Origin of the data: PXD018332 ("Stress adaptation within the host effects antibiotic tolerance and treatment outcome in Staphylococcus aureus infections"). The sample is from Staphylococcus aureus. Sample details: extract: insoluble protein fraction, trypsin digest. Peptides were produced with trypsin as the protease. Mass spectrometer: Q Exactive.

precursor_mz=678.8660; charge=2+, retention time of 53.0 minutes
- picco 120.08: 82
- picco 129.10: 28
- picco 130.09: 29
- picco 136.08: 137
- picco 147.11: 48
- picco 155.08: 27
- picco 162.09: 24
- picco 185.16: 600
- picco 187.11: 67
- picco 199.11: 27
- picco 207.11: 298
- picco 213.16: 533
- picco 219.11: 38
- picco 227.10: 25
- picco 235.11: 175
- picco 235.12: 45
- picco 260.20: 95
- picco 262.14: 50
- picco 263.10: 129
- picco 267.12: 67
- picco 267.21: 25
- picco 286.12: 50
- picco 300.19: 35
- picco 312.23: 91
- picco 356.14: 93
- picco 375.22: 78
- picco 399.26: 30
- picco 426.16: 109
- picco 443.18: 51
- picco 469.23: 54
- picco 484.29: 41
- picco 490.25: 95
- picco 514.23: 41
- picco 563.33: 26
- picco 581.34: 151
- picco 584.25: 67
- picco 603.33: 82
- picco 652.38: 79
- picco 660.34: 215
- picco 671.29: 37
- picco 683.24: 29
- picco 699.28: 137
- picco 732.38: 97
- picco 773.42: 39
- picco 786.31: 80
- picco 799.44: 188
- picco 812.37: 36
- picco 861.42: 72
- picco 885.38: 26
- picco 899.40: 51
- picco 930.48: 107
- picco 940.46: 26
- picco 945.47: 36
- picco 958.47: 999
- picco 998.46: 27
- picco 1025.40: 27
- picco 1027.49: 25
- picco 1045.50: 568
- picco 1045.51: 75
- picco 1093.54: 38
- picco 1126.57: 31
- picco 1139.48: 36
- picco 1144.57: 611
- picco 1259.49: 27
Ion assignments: 147.11: y1+ +K, 260.20: y2+ +L, 375.22: y3+ +D, 490.25: y4+ +D, 603.33: y5+ +I, 732.38: y6+ +E, 861.42: y7+ +E, 958.47: y8+ +P, 1045.51: y9+ +S, 1144.57: y10+ +V, 213.16: b2+ +VI, 312.23: b3+ +V, 399.26: b4+ +S, 129.10: y1-H2O+, 130.09: y1-NH3+, 940.46: y8-H2O+, 1027.49: y9-H2O+, 1126.57: y10-H2O+, 185.16: a2+, 187.11: int(VS), 199.11: int(PE-CO), 227.10: int(PE), 300.19: int(IVS), 356.14: int(PEE), 443.18: int(SPEE), 469.23: int(PEEI), 584.25: int(PEEID), 699.28: int(PEEIDD)
Possible identities:
  VIVSPEEIDDLK: 99%
Mods: none | Precursor mass error: -0.7 ppm | Matched intensity: 57% | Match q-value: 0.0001 | Source protein: Ribonuclease Y (rny, P67277) | Location: 471-482